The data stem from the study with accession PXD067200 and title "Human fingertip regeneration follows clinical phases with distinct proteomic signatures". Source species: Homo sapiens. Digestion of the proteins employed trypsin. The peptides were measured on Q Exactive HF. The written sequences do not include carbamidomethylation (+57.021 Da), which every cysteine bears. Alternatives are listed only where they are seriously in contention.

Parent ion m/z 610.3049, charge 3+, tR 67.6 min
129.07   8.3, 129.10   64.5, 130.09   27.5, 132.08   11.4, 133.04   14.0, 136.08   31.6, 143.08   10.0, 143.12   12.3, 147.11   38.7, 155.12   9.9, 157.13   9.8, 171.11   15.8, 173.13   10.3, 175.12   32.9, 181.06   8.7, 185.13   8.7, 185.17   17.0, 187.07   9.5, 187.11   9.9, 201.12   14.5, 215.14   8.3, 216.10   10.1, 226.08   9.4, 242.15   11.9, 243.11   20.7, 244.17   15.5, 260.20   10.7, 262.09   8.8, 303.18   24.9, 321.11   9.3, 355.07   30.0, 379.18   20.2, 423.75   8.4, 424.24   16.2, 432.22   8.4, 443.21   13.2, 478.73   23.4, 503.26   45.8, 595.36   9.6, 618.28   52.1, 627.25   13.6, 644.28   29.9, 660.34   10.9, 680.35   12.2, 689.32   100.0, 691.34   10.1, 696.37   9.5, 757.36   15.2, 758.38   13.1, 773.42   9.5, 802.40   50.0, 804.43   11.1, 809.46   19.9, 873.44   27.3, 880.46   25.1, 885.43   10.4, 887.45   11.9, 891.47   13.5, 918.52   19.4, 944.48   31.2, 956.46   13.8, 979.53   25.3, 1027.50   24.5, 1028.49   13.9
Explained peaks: 175.12 y1; 303.18 y2; 432.22 y3; 503.26 y4; 618.28 y5; 689.32 y6; 802.40 y7; 873.44 y8; 944.48 y9; 171.11 b1; 644.28 b5; 757.36 b6; 379.18 b6(2+); 885.43 b7; 443.21 b7(2+); 956.46 b8; 478.73 b8(2+); 1027.50 b9; 627.25 b5-NH3; 143.12 a1; 143.08 internal-AA; 157.13 internal-AI-CO; 185.13 internal-AI; 187.07 internal-AD; 242.15 internal-LQ; 133.04 C(cam) immonium
Best candidate: (+42.01)-KQCANLQAAIADAEQR [55%]